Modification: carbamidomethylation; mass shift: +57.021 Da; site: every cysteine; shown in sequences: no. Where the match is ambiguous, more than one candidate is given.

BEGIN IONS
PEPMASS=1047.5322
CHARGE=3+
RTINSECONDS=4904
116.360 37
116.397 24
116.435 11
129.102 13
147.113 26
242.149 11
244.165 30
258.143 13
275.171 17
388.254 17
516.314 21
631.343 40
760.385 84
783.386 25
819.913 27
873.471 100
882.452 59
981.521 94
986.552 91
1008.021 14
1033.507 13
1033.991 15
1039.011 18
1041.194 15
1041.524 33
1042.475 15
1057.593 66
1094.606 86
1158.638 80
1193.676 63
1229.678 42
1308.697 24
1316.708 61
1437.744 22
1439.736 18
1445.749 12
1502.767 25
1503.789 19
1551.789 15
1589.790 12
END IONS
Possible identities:
  VNSLTHMVVIVDENSGESATALLEDQLQK, probability 99%
Chemical formula: C133H222N36O49S | Calculated monoisotopic mass: 3139.5707 Da | Intensity explained: 86% | Bond coverage: 22 of 28 | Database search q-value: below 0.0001 | Order not fixed by the main ion series: V1-M7
Peak labels:
147.113	y1
275.171	y2
388.254	y3
516.314	y4
631.343	y5
760.385	y6
873.471	y7
986.552	y8
1057.593	y9
1158.638	y10
1229.678	y11
1316.708	y12
1445.749	y13
1502.767	y14
1589.790	y15
783.386	b7
882.452	b8
981.521	b9
1094.606	b10
1193.676	b11
1308.697	b12
1437.744	b13
1551.789	b14
819.913	b15^2
129.102	y1-18
258.143	y2-17
1033.507	b20-18^2
1033.991	b20-17^2
1041.524	p-18^3
242.149	internal QL

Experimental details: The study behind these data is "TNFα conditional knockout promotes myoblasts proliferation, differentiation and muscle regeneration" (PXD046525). The sample analysed here came from Mus musculus. Sample details: material: primary myoblasts; genotype: floxed control (Tnf flox); time: 2 days differentiation; extract: nuclear protein fraction. Enzymatic digestion was performed using trypsin. Mass spectrometer: Orbitrap Exploris 480. Fragmentation method: HCD.